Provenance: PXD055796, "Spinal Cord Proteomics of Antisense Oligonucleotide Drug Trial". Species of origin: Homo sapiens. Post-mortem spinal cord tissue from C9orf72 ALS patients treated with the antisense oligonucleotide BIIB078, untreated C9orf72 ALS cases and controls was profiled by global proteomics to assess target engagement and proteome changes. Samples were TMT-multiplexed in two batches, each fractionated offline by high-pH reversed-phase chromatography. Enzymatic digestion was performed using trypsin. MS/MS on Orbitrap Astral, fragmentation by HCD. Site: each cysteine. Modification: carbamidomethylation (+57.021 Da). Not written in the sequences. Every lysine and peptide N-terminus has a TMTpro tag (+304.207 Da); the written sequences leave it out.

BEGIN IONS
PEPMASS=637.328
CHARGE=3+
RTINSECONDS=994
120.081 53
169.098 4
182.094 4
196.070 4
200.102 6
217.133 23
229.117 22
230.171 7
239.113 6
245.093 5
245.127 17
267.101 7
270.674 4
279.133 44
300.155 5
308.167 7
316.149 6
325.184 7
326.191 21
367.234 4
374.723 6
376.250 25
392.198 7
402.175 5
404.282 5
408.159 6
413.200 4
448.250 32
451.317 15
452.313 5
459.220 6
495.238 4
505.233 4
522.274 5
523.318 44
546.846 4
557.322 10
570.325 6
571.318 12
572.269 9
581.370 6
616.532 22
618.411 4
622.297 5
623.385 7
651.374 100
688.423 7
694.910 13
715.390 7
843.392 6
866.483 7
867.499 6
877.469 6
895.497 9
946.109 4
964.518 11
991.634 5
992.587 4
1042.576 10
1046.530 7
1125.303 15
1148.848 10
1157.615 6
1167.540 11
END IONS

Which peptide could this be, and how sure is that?
AFQPFFVELTM[+15.9949]PY
Conf.: very strong

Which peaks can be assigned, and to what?
b3	651.374
Imm-F	120.081
b2	523.318
y2	279.133
b1	376.250
b5	895.497
a3	623.385
internal-PFF	392.198
a5	867.499
y3-H2O	408.159

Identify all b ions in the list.
b1, b2, b3 and b5.

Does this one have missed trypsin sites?
No missed cleavages.

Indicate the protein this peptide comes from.
Pregnancy zone protein (PZP, P20742), residues 794 to 806; it is shared, with other genes numbering 1.

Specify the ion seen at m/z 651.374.
m/z 651.374 is assigned as b3, that is, the first 3 residues (AFQ), charge 1+.